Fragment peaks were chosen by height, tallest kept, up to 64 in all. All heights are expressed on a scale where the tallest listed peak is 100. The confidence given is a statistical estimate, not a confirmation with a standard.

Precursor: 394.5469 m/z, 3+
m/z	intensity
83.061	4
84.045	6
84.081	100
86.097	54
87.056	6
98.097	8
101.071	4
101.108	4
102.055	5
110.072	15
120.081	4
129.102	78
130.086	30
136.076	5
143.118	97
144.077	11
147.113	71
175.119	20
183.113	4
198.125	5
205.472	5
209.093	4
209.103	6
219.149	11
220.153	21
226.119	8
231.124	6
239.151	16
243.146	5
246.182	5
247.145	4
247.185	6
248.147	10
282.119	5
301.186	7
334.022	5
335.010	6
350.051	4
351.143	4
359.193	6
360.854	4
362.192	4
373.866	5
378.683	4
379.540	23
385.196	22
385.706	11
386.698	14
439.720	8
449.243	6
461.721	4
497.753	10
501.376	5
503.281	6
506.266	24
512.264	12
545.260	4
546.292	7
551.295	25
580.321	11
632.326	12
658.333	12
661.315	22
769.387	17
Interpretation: (cam)-LNKHEENLK
ID confidence: 0.75
Alternative assignments: another sequence or form - 0.25
Assigned peaks: 147.113 y1 +K, 503.281 y4 +ENL, 632.326 y5 +E, 769.387 y6 +H, 385.196 y6++, 449.243 y7++ +K, 506.266 y8++ +N, 461.721 b7++, 129.102 y1-H2O, 130.086 y1-NH3, 497.753 y8-NH3++, 198.125 b3-H2O++, 143.118 a1, 84.045 imm(E-H2O), 84.081 imm(K-NH3), 86.097 imm(L/I), 87.056 imm(N), 101.108 imm(K), 102.055 imm(E), 110.072 imm(H)

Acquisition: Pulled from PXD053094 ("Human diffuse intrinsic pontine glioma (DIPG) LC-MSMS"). Material from Homo sapiens was analysed. Cleaved with trypsin. Spectra were recorded on Q Exactive HF using HCD fragmentation.